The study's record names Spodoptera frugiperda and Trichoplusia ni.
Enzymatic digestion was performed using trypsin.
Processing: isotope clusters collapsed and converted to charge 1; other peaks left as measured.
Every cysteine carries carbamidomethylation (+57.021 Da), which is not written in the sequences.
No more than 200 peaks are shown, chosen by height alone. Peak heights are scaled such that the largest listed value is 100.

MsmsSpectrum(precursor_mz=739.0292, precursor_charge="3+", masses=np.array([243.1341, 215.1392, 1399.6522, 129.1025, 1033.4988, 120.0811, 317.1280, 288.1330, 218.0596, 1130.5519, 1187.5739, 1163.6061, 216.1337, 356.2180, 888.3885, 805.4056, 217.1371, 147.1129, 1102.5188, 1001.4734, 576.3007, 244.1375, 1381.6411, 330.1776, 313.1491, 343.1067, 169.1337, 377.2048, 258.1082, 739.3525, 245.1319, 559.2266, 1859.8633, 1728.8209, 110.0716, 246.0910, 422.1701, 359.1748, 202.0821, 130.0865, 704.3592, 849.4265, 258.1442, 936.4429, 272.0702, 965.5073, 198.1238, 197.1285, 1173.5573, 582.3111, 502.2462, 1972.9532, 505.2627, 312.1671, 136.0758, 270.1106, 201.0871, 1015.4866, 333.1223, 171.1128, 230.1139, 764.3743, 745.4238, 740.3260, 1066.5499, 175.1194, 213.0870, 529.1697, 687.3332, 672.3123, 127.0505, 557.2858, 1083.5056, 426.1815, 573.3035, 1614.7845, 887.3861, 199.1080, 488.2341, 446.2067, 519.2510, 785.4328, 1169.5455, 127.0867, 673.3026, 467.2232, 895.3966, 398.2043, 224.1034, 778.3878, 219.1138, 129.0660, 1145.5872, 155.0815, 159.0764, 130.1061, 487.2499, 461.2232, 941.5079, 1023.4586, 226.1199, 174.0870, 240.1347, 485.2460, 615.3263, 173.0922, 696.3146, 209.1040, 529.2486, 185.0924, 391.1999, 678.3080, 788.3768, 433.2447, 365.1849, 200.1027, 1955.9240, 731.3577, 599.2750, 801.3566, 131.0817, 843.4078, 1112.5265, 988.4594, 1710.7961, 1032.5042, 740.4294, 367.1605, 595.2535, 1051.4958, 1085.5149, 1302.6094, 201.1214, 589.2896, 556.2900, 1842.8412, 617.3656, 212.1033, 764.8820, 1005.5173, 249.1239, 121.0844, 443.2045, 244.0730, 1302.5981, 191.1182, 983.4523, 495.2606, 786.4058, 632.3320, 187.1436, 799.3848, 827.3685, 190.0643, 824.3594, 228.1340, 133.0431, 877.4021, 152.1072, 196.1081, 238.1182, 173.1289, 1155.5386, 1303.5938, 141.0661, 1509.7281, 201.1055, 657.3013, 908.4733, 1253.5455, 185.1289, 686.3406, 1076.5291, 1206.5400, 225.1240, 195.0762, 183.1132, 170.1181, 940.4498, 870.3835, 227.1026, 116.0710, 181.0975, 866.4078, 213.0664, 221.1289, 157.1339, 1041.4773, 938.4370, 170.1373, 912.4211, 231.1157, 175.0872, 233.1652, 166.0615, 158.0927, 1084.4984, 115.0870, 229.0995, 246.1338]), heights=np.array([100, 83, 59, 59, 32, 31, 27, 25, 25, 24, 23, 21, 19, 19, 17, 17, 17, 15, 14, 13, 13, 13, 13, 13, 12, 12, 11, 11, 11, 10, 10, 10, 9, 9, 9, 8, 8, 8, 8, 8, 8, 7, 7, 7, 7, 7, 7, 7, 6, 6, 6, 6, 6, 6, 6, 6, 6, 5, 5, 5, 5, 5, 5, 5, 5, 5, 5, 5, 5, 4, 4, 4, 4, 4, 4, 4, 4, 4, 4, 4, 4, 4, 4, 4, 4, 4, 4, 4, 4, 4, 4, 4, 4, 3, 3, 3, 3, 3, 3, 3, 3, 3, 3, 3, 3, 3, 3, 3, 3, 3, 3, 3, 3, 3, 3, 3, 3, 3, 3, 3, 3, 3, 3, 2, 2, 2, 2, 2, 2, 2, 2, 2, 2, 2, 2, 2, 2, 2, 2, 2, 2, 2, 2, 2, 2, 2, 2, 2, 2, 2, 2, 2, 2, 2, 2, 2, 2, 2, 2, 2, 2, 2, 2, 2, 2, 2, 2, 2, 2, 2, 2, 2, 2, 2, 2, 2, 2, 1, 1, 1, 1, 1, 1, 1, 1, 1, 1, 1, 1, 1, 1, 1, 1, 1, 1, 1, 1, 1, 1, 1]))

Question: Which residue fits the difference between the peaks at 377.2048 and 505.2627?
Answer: It works out to 128.0579, which fits glutamine (Q) (residue mass 128.0586).

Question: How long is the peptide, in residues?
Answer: Residue count: 20.

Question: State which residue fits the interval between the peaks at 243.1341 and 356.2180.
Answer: Observed difference: 113.0839. Matching residue: leucine or isoleucine (L/I). Residue mass: 113.0841.

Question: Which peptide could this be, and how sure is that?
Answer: {"LELMNSKPDGPPMTQAQTEK": "99%"}

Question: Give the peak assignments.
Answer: 243.13 is b2; 215.14 is a2; 1399.65 is y13; 129.10 is y1-H2O; 1033.50 is y9; 1130.55 is y10; 1187.57 is y11; 216.13 is internal SK; 356.22 is b3; 805.41 is y7; 217.14 is internal LM-CO; 147.11 is y1; 576.30 is y5; 244.14 is b2 M+1; 1381.64 is y13-H2O; 330.18 is internal NSK; 377.20 is y3; 245.13 is internal LM; 1859.86 is y17; 1728.82 is y16; 246.09 is internal MN; 359.17 is internal LMN; 202.08 is internal NS; 130.09 is y1-NH3; 704.36 is y6; 258.14 is y2-H2O; 936.44 is y8; 198.12 is internal SK-H2O; 1972.95 is y18; 505.26 is y4; 312.17 is internal NSK-H2O; 270.11 is internal PDG; 1015.49 is y9-H2O; 333.12 is internal MNS; 230.11 is internal TQ; 764.37 is y14 2+; 213.09 is internal PD; 687.33 is y6-NH3; 1614.78 is y15; 488.23 is y4-NH3; 446.21 is internal LMNS; 127.09 is internal GP-CO; 398.20 is internal KPDG; 155.08 is internal GP; 130.11 is y1-H2O M+1; 487.25 is y4-H2O; 174.09 is internal NS-CO; 185.09 is internal PD-CO; 788.38 is y7-NH3; 200.10 is internal QA; 1955.92 is y18-NH3; 367.16 is internal PDGP; 595.25 is internal PDGPPM; 1051.50 is y19 2+; 1842.84 is y17-NH3; 212.10 is internal TQ-H2O; 764.88 is y14 2+ M+1; 1302.60 is y12; 799.38 is y15-NH3 2+; 1303.59 is y12 M+1; 1509.73 is y14-H2O; 201.11 is internal PM-CO; 657.30 is internal PMTQAQ; 686.34 is y6-H2O; 225.12 is b2-H2O; 231.12 is internal TQ M+1; 229.10 is internal PM; 246.13 is internal LM M+1

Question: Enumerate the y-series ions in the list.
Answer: y1, y3, y4, y5, y6, y7, y8, y9, y10, y11, y12, y13, y14, y15, y16, y17, y18 and y19.